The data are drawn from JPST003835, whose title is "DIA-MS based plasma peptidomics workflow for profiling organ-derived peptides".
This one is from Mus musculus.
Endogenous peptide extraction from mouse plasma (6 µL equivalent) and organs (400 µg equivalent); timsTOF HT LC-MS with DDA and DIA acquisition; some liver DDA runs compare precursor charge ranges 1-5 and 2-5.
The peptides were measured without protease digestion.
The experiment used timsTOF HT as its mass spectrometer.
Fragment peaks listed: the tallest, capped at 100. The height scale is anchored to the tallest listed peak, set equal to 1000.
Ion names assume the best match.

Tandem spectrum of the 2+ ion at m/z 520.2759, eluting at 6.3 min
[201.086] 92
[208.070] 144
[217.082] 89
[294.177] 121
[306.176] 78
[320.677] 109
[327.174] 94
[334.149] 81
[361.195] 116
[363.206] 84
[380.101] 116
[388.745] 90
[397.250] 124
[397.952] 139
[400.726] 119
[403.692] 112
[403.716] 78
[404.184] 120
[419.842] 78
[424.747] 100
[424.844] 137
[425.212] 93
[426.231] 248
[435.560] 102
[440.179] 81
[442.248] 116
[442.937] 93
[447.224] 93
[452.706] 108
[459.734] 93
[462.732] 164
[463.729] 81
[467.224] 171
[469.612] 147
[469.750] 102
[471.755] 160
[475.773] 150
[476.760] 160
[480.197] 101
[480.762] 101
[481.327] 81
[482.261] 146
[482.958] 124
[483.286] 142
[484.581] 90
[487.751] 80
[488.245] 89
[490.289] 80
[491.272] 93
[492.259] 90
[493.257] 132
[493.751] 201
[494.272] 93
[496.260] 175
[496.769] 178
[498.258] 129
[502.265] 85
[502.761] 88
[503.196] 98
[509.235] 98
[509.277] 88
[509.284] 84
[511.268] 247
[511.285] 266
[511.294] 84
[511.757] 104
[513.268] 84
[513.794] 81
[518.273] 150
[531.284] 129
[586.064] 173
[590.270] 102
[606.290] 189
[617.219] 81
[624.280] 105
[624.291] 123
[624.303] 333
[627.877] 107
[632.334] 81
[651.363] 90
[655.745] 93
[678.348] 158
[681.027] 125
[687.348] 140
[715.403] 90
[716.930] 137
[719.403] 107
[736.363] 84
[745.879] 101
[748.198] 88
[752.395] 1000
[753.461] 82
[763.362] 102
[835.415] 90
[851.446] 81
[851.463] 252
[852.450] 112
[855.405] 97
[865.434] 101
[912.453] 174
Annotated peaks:
m/z 294.177: y2
m/z 509.277: y4
m/z 624.303: y5
m/z 752.395: y6
m/z 851.463: y7
m/z 426.231: y7^2
m/z 476.760: y8^2
m/z 531.284: b5
m/z 632.334: b6
m/z 447.224: b8^2
m/z 606.290: y5-18
m/z 513.268: b5-18
m/z 511.268: parent-18^2
m/z 511.757: parent-17^2
Possible peptides:
- STVKDTNFK (0.99)
Modifications: none; Calculated mass: 1038.5346 Da; Matched intensity: 24%; Cleavages seen: 8 of 8; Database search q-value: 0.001; From protein: Titin (Ttn, A2ASS6); Species: Mus musculus